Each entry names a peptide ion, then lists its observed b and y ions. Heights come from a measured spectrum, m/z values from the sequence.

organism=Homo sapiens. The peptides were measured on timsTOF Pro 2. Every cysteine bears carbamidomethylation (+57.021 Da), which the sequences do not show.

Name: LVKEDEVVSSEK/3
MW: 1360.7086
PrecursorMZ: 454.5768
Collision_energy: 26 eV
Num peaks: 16
276.16 229 y2
357.69 272 b6++
363.19 408 y3
450.22 921 y4
470.30 139 b4
549.29 999 y5
575.29 192 y10++
585.32 155 b5
624.82 421 y11++
648.36 201 y6
714.37 560 b6
777.40 142 y7
813.44 408 b7
892.43 68 y8
912.50 84 b8
1021.47 220 y9

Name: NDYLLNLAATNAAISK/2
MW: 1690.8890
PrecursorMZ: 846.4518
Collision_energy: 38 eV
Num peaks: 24
230.08 245 b2
234.14 226 y2
347.23 260 y3
393.14 999 b3
418.27 283 y4
489.30 219 y5
506.22 792 b4
603.35 324 y6
619.31 332 b5
704.39 513 y7
733.35 302 b6
775.43 370 y8
846.44 769 b7
846.47 984 y9
917.47 45 b8
959.55 445 y10
988.51 102 b9
1073.59 588 y11
1089.56 41 b10
1186.68 709 y12
1274.64 38 b12
1299.76 151 y13
1345.67 102 b13
1458.76 173 b14

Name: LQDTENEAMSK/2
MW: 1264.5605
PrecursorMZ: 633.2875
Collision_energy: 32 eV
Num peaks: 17
234.14 520 y2
242.15 400 b2
357.18 406 b3
365.19 303 y3
436.22 345 y4
458.22 436 b4
565.27 424 y5
587.27 569 b5
679.31 630 y6
808.35 787 y7
830.35 200 b7
901.39 73 b8
909.40 502 y8
1024.43 999 y9
1032.43 67 b9
1119.46 442 b10
1152.48 297 y10

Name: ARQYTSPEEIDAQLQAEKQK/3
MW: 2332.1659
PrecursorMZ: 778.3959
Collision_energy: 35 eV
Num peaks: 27
275.17 531 y2
403.27 429 y3
519.27 734 b4
531.75 554 b9++
532.31 468 y4
579.81 336 y10++
588.29 336 b10++
603.35 234 y5
620.32 406 b5
636.35 937 y11++
645.80 390 b11++
700.87 421 y12++
707.35 351 b6
731.40 328 y6
801.89 812 b14++
844.49 999 y7
907.96 429 y16++
933.44 304 b8
972.55 211 y8
1043.58 172 y9
1062.49 78 b9
1158.61 336 y10
1175.57 468 b10
1271.70 203 y11
1290.60 304 b11
1361.63 195 b12
1602.78 226 b14

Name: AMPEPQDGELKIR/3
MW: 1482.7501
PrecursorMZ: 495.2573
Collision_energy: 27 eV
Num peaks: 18
288.20 106 y2
415.74 97 y7++
416.30 164 y3
429.18 91 b4
479.77 134 y8++
526.23 93 b5
528.30 999 y9++
529.38 213 y4
592.82 179 y10++
641.34 315 y11++
658.42 142 y5
706.86 112 y12++
715.45 177 y6
830.47 341 y7
955.38 20 b9
958.53 250 y8
1055.58 230 y9
1184.63 26 y10

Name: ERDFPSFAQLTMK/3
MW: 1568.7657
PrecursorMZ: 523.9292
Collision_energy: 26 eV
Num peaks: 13
366.67 585 b6++
401.18 256 b3
419.73 719 y7++
492.29 695 y4
548.25 889 b4
620.34 999 y5
691.38 743 y6
712.34 975 b12++
732.33 378 b6
838.45 329 y7
879.40 585 b7
925.48 353 y8
950.44 292 b8

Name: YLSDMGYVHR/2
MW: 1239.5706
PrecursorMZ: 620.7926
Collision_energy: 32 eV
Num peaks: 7
479.21 929 b4
631.33 386 y5
762.37 701 y6
877.40 789 y7
964.43 999 y8
1066.47 193 b9
1077.51 841 y9

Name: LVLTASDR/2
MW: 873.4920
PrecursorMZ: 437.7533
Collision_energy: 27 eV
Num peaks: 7
213.16 864 b2
290.15 441 y2
448.22 639 y4
549.26 999 y5
662.35 351 y6
700.39 558 b7
761.42 675 y7

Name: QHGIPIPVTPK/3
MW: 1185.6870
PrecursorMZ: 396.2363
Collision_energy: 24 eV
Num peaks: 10
244.17 305 y2
266.12 261 b2
271.17 389 y5++
323.15 256 b3
345.21 256 y3
436.23 571 b4
444.28 344 y4
533.28 576 b5
541.33 999 y5
646.37 310 b6